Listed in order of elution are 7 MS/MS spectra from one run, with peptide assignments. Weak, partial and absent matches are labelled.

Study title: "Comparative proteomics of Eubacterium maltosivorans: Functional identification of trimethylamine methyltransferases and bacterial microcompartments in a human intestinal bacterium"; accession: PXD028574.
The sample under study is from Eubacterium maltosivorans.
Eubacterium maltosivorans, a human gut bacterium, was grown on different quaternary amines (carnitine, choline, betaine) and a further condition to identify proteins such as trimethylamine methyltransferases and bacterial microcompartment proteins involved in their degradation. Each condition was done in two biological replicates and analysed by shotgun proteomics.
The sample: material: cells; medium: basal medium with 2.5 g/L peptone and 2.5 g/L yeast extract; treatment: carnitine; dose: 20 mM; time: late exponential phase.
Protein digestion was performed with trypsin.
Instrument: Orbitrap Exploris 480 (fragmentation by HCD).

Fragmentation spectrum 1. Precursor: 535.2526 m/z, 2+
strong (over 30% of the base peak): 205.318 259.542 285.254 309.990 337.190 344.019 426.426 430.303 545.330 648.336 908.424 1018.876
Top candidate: GSNYCDIGLK
ID confidence: fairly confident, 90%
Intensity explained: 46%
Residues the ladder does not order: G1-Y4, I7-K10
Annotation: 430.30 is y4, 545.33 is y5, 648.34 is y6, 908.42 is y8-NH3

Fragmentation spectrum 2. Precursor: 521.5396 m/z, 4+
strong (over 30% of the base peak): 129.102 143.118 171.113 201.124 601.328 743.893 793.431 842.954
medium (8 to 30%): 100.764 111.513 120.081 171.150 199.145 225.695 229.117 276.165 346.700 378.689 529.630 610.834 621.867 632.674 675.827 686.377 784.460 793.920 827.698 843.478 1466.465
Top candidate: AVEVVVDELKANSKPVETR
ID confidence: fairly confident, 90%
Intensity explained: 65%
Residues the ladder does not order: A1-V2, E3-V4, L9-K14, P15-E17, T18-R19
Annotation: 143.12 is a2, 171.11 is b2, 171.15 is internal VV-CO, 199.15 is internal VV, 201.12 is internal VE-CO, 229.12 is internal VE, 276.17 is y2, 601.33 is y5, 621.87 is y11++, 686.38 is y12++, 743.89 is y13++, 793.43 is y14++, 842.95 is y15++

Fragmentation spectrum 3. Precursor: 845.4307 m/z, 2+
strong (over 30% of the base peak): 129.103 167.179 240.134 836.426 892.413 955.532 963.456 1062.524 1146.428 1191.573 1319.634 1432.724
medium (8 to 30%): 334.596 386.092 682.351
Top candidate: EKLEQVAAEISGMER
ID confidence: fairly confident, 90%
Intensity explained: 60%
Residues the ladder does not order: E1-K2, E4-Q5, A8-R15
Annotation: 240.13 is b2-H2O, 836.43 is p-H2O++, 892.41 is y8, 963.46 is y9, 1062.52 is y10, 1319.63 is y12, 1432.72 is y13

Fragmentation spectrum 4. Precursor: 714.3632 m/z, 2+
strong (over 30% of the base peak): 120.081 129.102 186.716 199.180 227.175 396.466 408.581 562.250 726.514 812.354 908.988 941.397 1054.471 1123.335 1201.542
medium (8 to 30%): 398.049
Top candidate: LLFLESYSGGADR
ID confidence: fairly confident, 90%
Intensity explained: 65%
Residues the ladder does not order: S6-Y7, S8-R13
Annotation: 120.08 is imm(F), 199.18 is a2, 227.18 is b2, 562.25 is y6, 812.35 is y8, 941.40 is y9, 1054.47 is y10, 1201.54 is y11

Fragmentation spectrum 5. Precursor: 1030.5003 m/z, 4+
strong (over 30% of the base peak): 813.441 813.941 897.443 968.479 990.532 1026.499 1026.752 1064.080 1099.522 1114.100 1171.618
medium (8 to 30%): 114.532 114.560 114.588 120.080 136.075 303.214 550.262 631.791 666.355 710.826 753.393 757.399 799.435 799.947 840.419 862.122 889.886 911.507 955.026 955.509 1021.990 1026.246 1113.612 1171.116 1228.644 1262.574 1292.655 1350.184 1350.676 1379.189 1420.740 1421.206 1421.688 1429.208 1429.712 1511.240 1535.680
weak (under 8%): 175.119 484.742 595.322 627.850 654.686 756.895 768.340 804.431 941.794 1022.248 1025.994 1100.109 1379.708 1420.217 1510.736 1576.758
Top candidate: EILRPVNRFEGNSIPVSAFVDNEDGTYMAGSSAYEKR
ID confidence: confident, 99%
Intensity explained: 81%
Residues the ladder does not order: E1-E10, G11-S13, P15-V16, N22-E23, G25-T26, Y34-E35
Annotation: 120.08 is imm(F), 136.08 is imm(Y), 175.12 is y1, 303.21 is y2, 484.74 is y9++, 550.26 is y10++, 595.32 is y4, 627.85 is b10++, 631.79 is y11++, 666.36 is y5, 710.83 is y13++, 753.39 is y6, 756.90 is b13++, 757.40 is b13++ iso1, 768.34 is y14++, 804.43 is b14-H2O++, 813.44 is b14++, 813.94 is b14++ iso1, 840.42 is y7, 862.12 is b23+++, 889.89 is y16++, 897.44 is y8, 911.51 is b16++, 955.03 is b17++, 968.48 is y9, 990.53 is b18++, 1025.99 is p-H2O++++, 1026.25 is p-NH3++++, 1026.50 is p-NH3++++ iso1, 1026.75 is p-NH3++++ iso2, 1064.08 is b19++, 1099.52 is y10, 1113.61 is b20++, 1171.12 is b21++, 1171.62 is b21++ iso1, 1262.57 is y11, 1292.66 is b23++, 1350.18 is b24++, 1350.68 is b24++ iso1, 1420.22 is b26-H2O++, 1429.21 is b26++, 1429.71 is b26++ iso1, 1510.74 is b27++, 1511.24 is b27++ iso1, 1535.68 is y14

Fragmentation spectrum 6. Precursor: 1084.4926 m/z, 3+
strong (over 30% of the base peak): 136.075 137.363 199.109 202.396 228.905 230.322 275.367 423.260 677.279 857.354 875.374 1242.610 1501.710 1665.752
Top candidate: QHMLDSYPELQNMYSATDDNTQVFYLK
ID confidence: tentative, 60%
Annotation: 136.08 is imm(Y), 423.26 is y3, 857.35 is b7-H2O, 875.37 is b7, 1242.61 is y10, 1501.71 is y13

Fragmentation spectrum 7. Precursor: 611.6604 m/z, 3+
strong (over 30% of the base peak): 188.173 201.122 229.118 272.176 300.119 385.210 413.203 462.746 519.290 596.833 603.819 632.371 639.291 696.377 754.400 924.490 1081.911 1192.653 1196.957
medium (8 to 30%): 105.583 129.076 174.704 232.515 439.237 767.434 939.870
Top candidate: VEPSDIPELVEEHLVK
ID confidence: fairly confident, 90%
Intensity explained: 35%
Residues the ladder does not order: V1-E2, P3-S4, D5-I6, P7-K16
Annotation: 201.12 is a2, 229.12 is b2, 300.12 is internal PSD, 385.21 is a4, 413.20 is b4, 596.83 is y10++, 1192.65 is y10